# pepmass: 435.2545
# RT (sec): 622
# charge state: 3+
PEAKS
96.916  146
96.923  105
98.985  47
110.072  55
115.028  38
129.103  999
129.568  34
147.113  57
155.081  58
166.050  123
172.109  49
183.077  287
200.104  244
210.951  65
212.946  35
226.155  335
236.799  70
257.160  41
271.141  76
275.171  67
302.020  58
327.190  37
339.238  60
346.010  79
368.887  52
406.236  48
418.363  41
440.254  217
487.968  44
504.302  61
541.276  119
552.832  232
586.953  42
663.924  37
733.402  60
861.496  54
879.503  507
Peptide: AQPKPLKHEQK - near certain, 99%
Mods: none
Mass error: +0.7 ppm
Intensity explained: 76%
Protein: FMR1-interacting protein NUFIP2 (NUFIP2, Q7Z417)
Position in protein: 68-78
Taxon: Homo sapiens
Observed mass: 1302.742 Da
Residues whose order the peaks leave open: A1-Q2, P5-K7, H8-E9
Peak annotations:
- 110.07: Imm-H
- 129.10: y1-18
- 147.11: y1
- 172.11: a2
- 183.08: b2-17
- 200.10: b2
- 226.16: int PK
- 257.16: y2-18
- 271.14: y4^2
- 275.17: y2
- 339.24: int KPL
- 368.89: y9^3
- 440.25: y7^2
- 504.30: y8^2
- 541.28: y4
- 552.83: y9^2
- 733.40: int PLKHEQ
- 861.50: y7-18
- 879.50: y7

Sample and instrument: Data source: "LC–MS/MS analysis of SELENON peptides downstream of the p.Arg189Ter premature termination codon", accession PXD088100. This sample is of Homo sapiens origin. Recorded for this sample: strain: HEK293; material: cultured cells; genotype: expressing wild-type SELENON (FLAG-tagged); treatment: sodium selenite; dose: 1 µM; extract: FLAG immunoprecipitation, gel-separated. Digest: trypsin. Instrument: Q Exactive; fragmentation: HCD.